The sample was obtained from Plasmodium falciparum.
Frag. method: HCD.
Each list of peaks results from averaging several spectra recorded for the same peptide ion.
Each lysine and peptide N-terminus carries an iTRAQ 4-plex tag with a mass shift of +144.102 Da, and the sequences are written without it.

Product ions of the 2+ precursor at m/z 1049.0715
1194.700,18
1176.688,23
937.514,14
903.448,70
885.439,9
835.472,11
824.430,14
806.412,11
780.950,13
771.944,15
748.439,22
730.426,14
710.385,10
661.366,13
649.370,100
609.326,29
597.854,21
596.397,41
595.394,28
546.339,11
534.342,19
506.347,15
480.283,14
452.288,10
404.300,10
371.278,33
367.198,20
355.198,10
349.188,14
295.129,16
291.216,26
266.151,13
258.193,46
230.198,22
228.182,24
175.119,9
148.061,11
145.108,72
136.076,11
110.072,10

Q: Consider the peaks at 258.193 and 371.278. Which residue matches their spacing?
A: Measured gap 113.085 versus residue mass 113.084: a match to leucine or isoleucine (L/I).

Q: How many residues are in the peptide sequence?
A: It contains 16 residues.

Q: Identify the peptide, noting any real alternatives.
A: ILYDVSSKPPATIEFE
Conf.: confident, 99%
Next best: none found

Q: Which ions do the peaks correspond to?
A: imm(Y) at 136.076, cleaved tag at 145.108, y1 at 148.061, a1 at 230.198, b1 at 258.193, internal PPA at 266.151, y2 at 295.129, internal PPAT at 367.198, b2 at 371.278, internal PPATI at 480.283, a3 at 506.347, b3 at 534.342, internal VSSK at 546.339, b8 2+ at 597.854, internal PPATIE at 609.326, b4 at 649.370, b11 2+ at 730.426, b5 at 748.439, b12-H2O 2+ at 771.944, b12 2+ at 780.950, b6 at 835.472, y8-H2O at 885.439, y8 at 903.448, b8-H2O at 1176.688, b8 at 1194.700

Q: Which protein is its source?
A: GMP synthase [glutamine-hydrolyzing] (GMPS, Q8IJR9), residues 540 to 555.

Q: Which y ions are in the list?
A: y1, y2 and y8.